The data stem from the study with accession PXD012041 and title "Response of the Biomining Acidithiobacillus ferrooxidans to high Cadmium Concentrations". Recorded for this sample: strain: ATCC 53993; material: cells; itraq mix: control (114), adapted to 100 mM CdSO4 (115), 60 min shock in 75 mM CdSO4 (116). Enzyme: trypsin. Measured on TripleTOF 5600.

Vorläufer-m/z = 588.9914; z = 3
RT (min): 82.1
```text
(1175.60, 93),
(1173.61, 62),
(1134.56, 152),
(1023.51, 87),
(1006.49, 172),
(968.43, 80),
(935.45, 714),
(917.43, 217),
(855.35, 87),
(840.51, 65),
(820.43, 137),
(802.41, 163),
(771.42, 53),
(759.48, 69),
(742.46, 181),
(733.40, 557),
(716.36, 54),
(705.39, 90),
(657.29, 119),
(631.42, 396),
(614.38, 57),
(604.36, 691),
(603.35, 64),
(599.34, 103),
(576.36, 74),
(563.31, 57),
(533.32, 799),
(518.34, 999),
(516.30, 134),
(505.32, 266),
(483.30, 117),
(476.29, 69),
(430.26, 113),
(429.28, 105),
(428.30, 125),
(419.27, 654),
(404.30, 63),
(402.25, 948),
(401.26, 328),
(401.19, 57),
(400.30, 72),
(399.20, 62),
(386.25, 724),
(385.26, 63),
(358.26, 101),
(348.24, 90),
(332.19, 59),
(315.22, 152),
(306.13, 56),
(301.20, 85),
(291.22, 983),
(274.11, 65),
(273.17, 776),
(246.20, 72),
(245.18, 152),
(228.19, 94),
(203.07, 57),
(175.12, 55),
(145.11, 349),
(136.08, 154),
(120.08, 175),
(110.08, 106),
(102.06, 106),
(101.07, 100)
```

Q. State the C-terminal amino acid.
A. Lysine, i.e. K.

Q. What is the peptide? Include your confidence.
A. (+144.10)-QIFAESDAQIVQK(+144.10)
Confidence in the match: 99%
Next best: -

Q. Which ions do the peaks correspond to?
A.
| m/z | ion |
|---|---|
| 245.18 | a1 |
| 273.17 | b1 |
| 291.22 | y1 |
| 332.19 | int IFA |
| 358.26 | a2 |
| 386.25 | b2 |
| 401.26 | y2-H2O |
| 402.25 | y2-NH3 |
| 419.27 | y2 |
| 505.32 | a3 |
| 516.30 | b3-NH3 |
| 518.34 | y3 |
| 533.32 | b3 |
| 576.36 | a4 |
| 604.36 | b4 |
| 631.42 | y4 |
| 733.40 | b5 |
| 742.46 | y5-NH3 |
| 759.48 | y5 |
| 802.41 | b6-H2O |
| 820.43 | b6 |
| 917.43 | b7-H2O |
| 935.45 | b7 |
| 1006.49 | b8 |
| 1134.56 | b9 |